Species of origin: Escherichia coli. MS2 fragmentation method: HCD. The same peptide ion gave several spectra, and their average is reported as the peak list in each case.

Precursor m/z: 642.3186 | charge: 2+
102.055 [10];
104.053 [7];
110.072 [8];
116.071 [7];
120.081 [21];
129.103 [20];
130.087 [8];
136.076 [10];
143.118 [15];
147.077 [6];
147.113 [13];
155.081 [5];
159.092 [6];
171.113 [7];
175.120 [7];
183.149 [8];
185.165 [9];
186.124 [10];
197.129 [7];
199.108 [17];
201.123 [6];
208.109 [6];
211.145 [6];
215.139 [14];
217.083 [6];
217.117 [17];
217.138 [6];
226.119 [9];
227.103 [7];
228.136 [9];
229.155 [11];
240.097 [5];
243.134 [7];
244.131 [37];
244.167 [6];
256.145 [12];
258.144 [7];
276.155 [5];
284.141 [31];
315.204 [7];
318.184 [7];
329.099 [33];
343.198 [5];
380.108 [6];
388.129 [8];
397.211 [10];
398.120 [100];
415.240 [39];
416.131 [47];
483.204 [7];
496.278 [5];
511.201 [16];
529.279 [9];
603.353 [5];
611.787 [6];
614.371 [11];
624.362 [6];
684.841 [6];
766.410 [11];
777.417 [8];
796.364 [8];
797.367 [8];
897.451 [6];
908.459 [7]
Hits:
1. GLDTMYVDLTR (very likely, 90%)
PTMs: none; Formula: C55H90N14O19S; Theoretical neutral mass: 1282.6227 Da; Intensity explained: 10%; Bonds covered: 5 of 10; Order taken from the database: G1-L2, D3-T4, V7-T10
Peak annotations: {"y1+": 175.120, "y5+": 603.353, "y6+": 766.410, "y7+": 897.451, "b2+": 171.113, "a2+": 143.118, "a3+": 258.144, "imm. M": 104.053, "imm. Y": 136.076}